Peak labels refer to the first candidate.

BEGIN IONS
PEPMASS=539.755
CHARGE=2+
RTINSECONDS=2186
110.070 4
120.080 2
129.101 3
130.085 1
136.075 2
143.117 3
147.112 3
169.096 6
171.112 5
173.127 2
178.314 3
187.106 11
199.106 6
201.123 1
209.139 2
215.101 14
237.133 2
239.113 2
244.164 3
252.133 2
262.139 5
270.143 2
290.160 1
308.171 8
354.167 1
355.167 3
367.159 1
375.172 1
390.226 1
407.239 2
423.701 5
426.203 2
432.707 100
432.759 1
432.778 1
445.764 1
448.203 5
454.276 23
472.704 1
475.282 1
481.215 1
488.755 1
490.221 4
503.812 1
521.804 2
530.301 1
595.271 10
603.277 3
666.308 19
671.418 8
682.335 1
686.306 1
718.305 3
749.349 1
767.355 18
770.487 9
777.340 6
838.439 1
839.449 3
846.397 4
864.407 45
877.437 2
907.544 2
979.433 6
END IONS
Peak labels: 147.11 -> y1 +K, 262.14 -> y2 +D, 448.20 -> y4 +GE, 595.27 -> y5 +F, 666.31 -> y6 +A, 767.36 -> y7 +T, 864.41 -> y8 +P, 432.71 -> y8 2+, 979.43 -> y9 +D, 490.22 -> y9 2+, 215.10 -> b2 +VD, 129.10 -> y1-H2O, 130.09 -> y1-NH3, 749.35 -> y7-H2O, 375.17 -> y7-H2O 2+, 846.40 -> y8-H2O, 423.70 -> y8-H2O 2+, 481.22 -> y9-H2O 2+, 187.11 -> a2, 171.11 -> PT-CO internal, 199.11 -> PT internal, 252.13 -> PTA-H2O internal, 270.14 -> PTA internal, 603.28 -> PTAFGE internal, 120.08 -> imm. F
Best candidate: VDPTAFGEDK (firm)
Modified residues: none | Elemental formula: C47H71N11O18 | Monoisotopic mass: 1077.4979 Da | Matched intensity: 70% | Cleavages seen: 8 of 9 | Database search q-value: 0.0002 | Protein: Uncharacterized protein (FGENESH: predicted gene_14.201, A0A0K3CQR2) | Position in protein: 1347-1356 | Species: Rhodotorula toruloides | Order not shown by the fragments: G7-E8

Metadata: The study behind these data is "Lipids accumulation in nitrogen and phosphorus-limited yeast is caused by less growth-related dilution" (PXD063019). Organisms in this study: Yarrowia lipolytica and Rhodotorula toruloides. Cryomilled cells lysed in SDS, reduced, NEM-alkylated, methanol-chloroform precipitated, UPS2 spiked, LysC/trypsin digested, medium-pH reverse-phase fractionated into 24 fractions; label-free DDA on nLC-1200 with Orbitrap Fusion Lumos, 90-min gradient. Proteolysis: trypsin. Peptides were fragmented with HCD.